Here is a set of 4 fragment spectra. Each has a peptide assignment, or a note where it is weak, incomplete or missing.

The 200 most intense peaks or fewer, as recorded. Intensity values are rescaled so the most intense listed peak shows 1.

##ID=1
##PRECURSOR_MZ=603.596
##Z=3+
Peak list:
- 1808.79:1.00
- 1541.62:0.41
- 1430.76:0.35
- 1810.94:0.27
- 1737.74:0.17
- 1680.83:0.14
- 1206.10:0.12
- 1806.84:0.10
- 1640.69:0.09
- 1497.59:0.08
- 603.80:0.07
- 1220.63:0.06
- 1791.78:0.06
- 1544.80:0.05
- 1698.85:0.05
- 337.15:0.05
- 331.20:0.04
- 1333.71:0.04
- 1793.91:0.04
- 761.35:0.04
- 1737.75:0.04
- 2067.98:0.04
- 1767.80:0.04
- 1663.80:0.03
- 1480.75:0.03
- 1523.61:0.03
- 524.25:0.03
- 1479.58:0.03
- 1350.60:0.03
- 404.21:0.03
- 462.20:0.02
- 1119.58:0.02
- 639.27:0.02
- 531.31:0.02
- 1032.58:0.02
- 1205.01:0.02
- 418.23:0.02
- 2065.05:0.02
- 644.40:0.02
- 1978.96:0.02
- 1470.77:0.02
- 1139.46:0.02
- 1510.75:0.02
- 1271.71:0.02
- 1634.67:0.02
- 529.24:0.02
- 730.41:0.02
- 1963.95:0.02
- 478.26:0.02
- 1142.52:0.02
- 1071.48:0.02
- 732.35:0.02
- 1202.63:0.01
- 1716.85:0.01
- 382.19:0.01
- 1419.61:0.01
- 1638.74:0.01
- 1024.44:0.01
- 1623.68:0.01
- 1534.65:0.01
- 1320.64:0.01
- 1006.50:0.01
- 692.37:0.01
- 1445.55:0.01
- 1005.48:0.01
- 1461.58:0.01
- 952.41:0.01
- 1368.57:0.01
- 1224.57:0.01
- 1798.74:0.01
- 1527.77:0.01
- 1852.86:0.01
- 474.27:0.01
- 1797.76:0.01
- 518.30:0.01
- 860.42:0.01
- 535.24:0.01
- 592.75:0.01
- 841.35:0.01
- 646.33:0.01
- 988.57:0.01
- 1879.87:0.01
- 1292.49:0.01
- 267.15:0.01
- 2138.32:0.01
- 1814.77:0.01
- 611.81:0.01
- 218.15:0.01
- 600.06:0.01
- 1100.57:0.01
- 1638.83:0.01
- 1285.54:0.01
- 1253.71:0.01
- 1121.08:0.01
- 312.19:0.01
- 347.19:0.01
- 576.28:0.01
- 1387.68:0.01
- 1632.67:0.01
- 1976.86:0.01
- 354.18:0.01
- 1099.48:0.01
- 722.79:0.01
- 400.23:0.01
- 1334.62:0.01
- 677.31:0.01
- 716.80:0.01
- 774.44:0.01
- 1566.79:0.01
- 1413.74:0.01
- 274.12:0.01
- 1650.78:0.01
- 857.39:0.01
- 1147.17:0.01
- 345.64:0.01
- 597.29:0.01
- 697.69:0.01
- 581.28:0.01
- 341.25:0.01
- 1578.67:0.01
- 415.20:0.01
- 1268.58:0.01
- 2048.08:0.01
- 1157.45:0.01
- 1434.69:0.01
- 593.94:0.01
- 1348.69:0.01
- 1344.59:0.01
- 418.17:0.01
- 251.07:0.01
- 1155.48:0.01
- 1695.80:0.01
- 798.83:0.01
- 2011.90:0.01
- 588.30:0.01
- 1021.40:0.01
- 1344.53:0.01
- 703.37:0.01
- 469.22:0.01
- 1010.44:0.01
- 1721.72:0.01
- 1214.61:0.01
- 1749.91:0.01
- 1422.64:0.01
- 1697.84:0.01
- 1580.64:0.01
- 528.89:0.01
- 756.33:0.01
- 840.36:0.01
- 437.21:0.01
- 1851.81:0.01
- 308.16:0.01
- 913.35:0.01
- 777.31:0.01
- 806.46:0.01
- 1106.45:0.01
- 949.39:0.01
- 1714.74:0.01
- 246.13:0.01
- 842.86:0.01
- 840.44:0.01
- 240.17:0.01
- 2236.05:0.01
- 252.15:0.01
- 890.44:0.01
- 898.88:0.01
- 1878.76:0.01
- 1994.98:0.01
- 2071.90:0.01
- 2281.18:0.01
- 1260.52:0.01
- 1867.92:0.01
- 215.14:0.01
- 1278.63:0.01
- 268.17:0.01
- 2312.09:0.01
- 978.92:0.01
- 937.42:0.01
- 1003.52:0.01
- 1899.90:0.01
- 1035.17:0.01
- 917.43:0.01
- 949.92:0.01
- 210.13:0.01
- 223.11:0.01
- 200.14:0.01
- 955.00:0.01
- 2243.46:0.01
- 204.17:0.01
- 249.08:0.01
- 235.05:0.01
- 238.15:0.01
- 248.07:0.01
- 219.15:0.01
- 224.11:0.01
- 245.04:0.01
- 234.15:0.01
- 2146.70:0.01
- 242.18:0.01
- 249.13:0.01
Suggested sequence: APVPTGEVYFADSFDR + a calcium ion in place of two protons (+37.947 Da) (site open), probability 35%
Neutral mass: 1807.766 Da
Fragment annotation: 437.21 = y3; 524.25 = y4; 639.27 = y5; 722.79 = y12^2+; 1541.62 = y13; 1640.69 = y14; 1737.74 = y15; 952.41 = b9; 1099.48 = b10; 1285.54 = b12; 1634.67 = b15; 1523.61 = y13-H2O; 240.17 = a3; 1071.48 = a10; 1808.79 = p

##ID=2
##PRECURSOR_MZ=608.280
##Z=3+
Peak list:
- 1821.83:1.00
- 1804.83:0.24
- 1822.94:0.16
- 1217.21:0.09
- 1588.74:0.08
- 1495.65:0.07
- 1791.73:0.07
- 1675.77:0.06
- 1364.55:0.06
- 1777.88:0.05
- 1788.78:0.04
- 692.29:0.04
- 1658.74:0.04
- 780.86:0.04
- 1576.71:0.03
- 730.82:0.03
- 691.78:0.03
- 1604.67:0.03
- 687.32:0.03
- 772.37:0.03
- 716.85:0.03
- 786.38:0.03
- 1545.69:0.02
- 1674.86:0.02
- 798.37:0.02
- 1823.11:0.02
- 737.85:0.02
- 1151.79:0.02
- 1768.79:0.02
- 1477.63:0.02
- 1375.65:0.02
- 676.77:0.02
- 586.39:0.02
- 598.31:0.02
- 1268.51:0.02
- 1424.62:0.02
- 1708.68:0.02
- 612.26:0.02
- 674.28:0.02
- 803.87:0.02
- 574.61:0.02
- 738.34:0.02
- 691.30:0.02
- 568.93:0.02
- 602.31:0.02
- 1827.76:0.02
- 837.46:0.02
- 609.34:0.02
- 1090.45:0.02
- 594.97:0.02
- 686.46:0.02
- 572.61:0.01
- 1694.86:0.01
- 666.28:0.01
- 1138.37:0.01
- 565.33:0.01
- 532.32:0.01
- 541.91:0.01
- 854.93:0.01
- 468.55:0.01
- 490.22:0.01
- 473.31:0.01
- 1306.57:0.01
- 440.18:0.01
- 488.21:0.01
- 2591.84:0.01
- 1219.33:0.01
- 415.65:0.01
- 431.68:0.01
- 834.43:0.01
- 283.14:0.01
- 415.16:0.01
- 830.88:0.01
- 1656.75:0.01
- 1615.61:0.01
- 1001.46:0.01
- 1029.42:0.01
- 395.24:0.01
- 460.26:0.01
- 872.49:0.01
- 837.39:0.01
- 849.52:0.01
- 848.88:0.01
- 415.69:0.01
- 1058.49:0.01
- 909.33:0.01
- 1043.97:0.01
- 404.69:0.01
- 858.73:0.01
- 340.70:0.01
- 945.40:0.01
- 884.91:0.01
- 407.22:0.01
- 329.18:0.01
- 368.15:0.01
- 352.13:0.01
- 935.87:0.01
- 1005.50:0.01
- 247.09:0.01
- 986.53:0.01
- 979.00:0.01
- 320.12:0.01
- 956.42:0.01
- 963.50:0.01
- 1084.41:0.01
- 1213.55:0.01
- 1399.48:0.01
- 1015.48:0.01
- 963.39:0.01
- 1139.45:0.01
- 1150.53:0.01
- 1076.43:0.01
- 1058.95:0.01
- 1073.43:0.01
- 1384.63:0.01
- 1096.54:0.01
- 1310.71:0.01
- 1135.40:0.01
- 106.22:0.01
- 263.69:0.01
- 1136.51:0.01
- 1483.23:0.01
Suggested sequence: FSNTGEDWYVLVGVAK + a calcium ion in place of two protons (+37.947 Da) (site open), probability 40%
Neutral mass: 1821.818 Da
Fragment annotation: 473.31 = y5; 586.39 = y6; 687.32 = y12^2+; 737.85 = y13^2+; 1588.74 = y14; 1675.77 = y15; 1138.37 = b9; 1658.74 = b15-H2O

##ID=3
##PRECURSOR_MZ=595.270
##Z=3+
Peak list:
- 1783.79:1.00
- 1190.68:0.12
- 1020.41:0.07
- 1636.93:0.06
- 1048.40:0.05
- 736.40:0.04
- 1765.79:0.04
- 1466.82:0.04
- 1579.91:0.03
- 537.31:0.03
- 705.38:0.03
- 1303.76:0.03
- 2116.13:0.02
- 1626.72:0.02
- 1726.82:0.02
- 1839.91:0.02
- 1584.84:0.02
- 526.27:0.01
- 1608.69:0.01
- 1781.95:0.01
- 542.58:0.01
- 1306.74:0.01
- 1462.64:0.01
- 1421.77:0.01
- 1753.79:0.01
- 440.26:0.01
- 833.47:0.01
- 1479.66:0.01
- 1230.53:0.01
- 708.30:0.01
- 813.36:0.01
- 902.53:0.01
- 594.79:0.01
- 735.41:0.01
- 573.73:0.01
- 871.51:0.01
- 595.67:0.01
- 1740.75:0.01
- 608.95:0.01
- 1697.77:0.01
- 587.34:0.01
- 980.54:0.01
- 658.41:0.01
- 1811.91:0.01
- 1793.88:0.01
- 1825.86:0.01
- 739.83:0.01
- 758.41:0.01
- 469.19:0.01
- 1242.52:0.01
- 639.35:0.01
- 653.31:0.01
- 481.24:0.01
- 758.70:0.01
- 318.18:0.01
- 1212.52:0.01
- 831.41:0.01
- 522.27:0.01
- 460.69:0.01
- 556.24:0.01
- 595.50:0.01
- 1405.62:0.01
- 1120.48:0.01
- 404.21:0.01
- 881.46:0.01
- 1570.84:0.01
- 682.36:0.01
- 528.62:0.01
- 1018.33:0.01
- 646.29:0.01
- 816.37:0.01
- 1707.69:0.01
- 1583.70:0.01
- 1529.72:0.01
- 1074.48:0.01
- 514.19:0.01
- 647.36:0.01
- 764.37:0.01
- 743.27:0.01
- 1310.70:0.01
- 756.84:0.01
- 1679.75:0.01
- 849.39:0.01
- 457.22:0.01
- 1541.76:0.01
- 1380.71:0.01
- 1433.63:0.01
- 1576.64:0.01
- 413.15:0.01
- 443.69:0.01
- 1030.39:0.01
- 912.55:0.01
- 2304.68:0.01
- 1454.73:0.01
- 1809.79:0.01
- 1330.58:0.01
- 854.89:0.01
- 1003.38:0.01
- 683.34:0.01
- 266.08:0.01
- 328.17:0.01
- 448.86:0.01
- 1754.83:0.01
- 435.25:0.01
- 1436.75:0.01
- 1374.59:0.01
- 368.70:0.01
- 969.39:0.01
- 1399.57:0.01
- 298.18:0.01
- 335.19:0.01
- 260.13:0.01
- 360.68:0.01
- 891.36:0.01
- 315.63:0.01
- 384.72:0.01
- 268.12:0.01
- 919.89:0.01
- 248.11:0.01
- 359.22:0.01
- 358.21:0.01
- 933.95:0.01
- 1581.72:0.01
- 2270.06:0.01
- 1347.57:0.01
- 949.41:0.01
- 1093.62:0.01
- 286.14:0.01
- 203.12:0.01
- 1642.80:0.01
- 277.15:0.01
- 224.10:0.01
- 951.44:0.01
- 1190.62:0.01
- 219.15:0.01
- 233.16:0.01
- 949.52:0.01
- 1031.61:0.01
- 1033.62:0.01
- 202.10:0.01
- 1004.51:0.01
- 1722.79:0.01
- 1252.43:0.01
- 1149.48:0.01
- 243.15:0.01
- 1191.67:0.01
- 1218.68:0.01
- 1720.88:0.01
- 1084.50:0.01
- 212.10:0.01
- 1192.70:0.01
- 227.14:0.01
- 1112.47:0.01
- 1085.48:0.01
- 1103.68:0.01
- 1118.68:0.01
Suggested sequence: SAFSNLFGGEPLSYTR, carrying a calcium ion in place of two protons (+37.947 Da) at an undetermined site, probability 40%
Neutral mass: 1782.788 Da
Fragment annotation: 526.27 = y4; 639.35 = y5; 736.40 = y6; 368.70 = y6^2+; 739.83 = y13^2+; 813.36 = y14^2+; 542.58 = y14^3+; 1048.40 = b10; 443.69 = y7-NH3^2+; 1374.59 = y12-NH3; 1608.69 = y14-NH3; 1679.75 = y15-NH3; 1030.39 = b10-H2O; 1020.41 = a10; 1783.79 = p

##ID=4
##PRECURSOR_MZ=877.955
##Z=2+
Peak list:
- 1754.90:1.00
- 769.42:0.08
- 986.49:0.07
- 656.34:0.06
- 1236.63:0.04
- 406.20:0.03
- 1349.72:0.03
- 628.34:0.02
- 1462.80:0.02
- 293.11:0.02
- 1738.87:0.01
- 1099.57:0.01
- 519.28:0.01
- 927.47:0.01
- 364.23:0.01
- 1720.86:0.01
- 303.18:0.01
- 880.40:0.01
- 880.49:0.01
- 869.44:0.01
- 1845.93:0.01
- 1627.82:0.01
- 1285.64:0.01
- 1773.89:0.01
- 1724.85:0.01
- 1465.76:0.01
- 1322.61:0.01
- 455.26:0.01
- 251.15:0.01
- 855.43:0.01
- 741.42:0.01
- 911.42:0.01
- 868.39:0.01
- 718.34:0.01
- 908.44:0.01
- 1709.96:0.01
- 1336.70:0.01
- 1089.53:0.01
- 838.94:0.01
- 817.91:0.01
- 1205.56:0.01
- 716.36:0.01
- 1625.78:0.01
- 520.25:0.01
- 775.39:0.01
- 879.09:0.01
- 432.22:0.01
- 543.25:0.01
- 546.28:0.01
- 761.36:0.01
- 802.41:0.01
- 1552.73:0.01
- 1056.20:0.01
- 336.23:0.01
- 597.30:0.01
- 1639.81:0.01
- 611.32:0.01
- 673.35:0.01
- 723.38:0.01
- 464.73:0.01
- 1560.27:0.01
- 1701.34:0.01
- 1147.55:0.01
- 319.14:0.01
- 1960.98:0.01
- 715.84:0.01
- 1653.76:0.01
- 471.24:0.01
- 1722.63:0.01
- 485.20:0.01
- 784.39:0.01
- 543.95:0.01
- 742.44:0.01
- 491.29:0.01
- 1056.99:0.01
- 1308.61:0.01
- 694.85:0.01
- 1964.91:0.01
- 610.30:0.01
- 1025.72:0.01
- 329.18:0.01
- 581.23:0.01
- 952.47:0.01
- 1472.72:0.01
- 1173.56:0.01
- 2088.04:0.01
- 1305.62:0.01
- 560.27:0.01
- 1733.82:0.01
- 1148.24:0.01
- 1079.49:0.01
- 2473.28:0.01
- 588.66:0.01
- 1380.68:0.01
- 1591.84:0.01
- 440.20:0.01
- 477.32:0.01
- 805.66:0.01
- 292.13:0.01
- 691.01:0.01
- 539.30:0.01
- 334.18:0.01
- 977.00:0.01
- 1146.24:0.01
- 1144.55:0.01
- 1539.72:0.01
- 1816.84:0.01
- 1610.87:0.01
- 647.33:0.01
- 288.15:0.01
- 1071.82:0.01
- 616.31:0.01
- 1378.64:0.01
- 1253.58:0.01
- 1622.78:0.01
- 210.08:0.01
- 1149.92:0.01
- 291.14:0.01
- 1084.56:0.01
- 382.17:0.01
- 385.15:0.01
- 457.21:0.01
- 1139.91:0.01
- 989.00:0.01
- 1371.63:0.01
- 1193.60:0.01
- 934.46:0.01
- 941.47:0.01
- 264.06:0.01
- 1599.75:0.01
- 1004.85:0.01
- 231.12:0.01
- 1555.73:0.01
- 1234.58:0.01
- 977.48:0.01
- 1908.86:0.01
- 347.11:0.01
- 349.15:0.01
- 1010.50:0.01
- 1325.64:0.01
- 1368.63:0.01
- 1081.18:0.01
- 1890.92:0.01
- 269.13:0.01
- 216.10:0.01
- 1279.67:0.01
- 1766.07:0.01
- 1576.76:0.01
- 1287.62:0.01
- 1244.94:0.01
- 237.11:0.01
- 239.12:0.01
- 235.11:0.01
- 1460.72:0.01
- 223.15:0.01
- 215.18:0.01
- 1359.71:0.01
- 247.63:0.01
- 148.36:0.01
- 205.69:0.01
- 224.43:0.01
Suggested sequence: YEILHLPNLTEEQR, probability 90%
Backbone bonds with an ion: 9 of 13
Neutral mass: 1753.895 Da
Termini: one end was not made by the enzyme
Fragment annotation: 303.18 = y2; 432.22 = y3; 775.39 = y6; 986.49 = y8; 1099.57 = y9; 1236.63 = y10; 1349.72 = y11; 1462.80 = y12; 1591.84 = y13; 293.11 = b2; 406.20 = b3; 519.28 = b4; 656.34 = b5; 769.42 = b6; 543.25 = y4-H2O; 491.29 = a4; 628.34 = a5; 869.44 = p-NH3^2+; 1754.90 = p; 329.18 = int NLT; 364.23 = int ILH; 477.32 = int ILHL

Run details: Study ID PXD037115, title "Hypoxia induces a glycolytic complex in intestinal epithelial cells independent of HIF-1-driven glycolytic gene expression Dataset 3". The sample was obtained from Homo sapiens. Cleavage enzyme: trypsin. Acquired on Q Exactive. The software merged each recognised isotope cluster into one peak at charge 1.